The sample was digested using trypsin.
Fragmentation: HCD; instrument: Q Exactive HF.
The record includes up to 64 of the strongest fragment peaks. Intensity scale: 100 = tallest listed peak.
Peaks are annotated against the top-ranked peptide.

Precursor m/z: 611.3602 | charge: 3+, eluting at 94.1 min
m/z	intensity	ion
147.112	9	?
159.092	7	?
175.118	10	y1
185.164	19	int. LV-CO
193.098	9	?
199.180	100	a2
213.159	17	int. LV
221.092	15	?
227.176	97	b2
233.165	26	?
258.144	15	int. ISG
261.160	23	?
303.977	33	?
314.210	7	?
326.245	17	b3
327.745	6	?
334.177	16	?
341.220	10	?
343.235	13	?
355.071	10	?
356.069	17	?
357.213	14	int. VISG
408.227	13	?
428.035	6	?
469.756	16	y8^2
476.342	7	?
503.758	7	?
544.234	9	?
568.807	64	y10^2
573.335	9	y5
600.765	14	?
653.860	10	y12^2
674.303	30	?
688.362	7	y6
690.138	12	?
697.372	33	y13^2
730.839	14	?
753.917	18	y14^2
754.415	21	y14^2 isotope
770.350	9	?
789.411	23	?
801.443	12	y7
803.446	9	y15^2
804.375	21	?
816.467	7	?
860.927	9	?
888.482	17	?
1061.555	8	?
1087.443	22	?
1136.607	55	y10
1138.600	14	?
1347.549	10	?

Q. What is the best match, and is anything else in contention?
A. LLVISGIPTHLDEGIVR
Reliability: secure, 99%

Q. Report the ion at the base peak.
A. m/z 199.180 is assigned as a2, that is, the first 2 residues (LL), charge 1+, minus CO.

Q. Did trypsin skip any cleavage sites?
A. There are none.

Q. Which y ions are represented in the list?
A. y1, y5, y6, y7, y8, y10, y12, y13, y14 and y15.